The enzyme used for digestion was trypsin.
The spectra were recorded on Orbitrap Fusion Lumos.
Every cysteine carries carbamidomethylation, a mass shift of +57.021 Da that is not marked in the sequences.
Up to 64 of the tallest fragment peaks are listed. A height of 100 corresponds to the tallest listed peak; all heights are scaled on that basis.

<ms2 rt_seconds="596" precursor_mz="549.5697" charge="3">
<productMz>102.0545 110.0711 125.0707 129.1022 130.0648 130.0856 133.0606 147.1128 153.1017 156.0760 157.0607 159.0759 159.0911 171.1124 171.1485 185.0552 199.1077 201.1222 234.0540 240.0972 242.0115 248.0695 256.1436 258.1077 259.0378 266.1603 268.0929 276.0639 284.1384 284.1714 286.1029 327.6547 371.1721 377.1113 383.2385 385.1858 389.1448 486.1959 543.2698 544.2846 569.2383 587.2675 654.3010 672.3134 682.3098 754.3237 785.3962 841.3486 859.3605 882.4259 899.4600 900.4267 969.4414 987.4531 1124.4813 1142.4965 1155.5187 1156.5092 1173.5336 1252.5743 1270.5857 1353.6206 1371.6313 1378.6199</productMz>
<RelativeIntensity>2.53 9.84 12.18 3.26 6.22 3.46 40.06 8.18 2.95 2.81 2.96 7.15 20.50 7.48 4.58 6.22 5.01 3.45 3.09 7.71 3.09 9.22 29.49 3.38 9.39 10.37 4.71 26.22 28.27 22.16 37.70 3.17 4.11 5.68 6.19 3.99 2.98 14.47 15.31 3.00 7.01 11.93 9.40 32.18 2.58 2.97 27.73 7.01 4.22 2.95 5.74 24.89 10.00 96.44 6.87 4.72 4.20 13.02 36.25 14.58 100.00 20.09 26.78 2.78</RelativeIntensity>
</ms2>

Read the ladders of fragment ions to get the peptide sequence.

The precursor ion (m/z 549.5697, charge 3+) has a neutral mass of 1645.687 Da.

Take water plus a proton (19.018) as the start and read the y series from the C-terminus:
y1 147.1128: +128.0950 = K
y2 284.1714: +137.0586 = H
y3 383.2385: +99.0671 = V
y4 543.2698: +160.0313 = C(+57.02)
y5 672.3134: +129.0436 = E
y6 785.3962: +113.0828 = L/I
y7 900.4267: +115.0305 = D
y8 987.4531: +87.0264 = S
y9 1173.5336: +186.0805 = W
y10 1270.5857: +97.0521 = P
y11 1371.6313: +101.0456 = T
Gap between the last y ion and the whole peptide (MH+): 275.06 = maybe C(+57.02) + D; order not shown

In the b series, reading runs from the N-terminus and begins at a proton (1.007):
b2 276.0639: +275.0566 = maybe C(+57.02) + D; order not shown
b3 377.1113: +101.0474 = T

From these steps alone: <gap 275.0566>TPWSDLECVHK. I and L are not distinguished.

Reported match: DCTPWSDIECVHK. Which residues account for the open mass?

275.0566 = DC[Carbamidomethyl] (calculated 275.058)
Calculated mass 1645.686 Da; observed 1645.687 Da.

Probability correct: 0.99
Peak annotations: 102.0545 (imm(E)); 110.0711 (imm(H)); 129.1022 (y1-H2O); 130.0856 (y1-NH3); 147.1128 (y1); 159.0911 (imm(W)); 171.1124 (TP-CO internal); 199.1077 (TP internal); 248.0695 (a2); 256.1436 (PW-CO internal); 266.1603 (y2-H2O); 276.0639 (b2); 284.1384 (PW internal); 284.1714 (y2); 327.6547 (y5-H2O²⁺); 371.1721 (PWS internal); 377.1113 (b3); 383.2385 (y3); 385.1858 (TPW internal); 389.1448 (WSD internal); 486.1959 (PWSD internal); 543.2698 (y4); 587.2675 (y9²⁺); 654.3010 (y5-H2O); 672.3134 (y5); 785.3962 (y6); 900.4267 (y7); 969.4414 (y8-H2O); 987.4531 (y8); 1155.5187 (y9-H2O); 1156.5092 (y9-NH3); 1173.5336 (y9); 1252.5743 (y10-H2O); 1270.5857 (y10); 1353.6206 (y11-H2O); 1371.6313 (y11)